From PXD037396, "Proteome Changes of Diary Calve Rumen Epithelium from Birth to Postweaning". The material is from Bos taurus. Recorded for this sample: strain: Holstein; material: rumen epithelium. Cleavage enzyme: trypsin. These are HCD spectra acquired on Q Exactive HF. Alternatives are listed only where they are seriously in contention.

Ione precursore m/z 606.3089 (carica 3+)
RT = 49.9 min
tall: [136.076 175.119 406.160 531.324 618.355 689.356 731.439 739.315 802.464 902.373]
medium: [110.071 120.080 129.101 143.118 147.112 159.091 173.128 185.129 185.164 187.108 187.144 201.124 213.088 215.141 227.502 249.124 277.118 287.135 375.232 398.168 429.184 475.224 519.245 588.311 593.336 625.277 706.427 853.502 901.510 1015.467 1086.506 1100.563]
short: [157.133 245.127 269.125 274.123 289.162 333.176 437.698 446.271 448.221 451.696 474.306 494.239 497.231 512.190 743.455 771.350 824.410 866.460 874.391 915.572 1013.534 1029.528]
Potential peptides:
  MAGHDINYLALSGVLSR (very likely)
Mods: none
Calculated monoisotopic mass: 1815.9302 Da
Precursor mass error: -13.9 ppm
Share of listed intensity explained: 51%
Neutral mass: 1815.905 Da
Residues the ladder does not order: M1-D5, L15-S16
Peak identities:
m/z 110.071: immonium H
m/z 136.076: immonium Y
m/z 157.133: internal LA-CO
m/z 173.128: internal LS-CO
m/z 175.119: y1
m/z 185.129: internal LA
m/z 201.124: internal LS
m/z 245.127: y2-NH3
m/z 375.232: y3
m/z 451.696: b8 2+
m/z 474.306: y4
m/z 512.190: b5
m/z 531.324: y5
m/z 618.355: y6
m/z 625.277: b6
m/z 731.439: y7
m/z 739.315: b7
m/z 802.464: y8
m/z 874.391: a8
m/z 902.373: b8
m/z 915.572: y9
m/z 1015.467: b9
m/z 1086.506: b10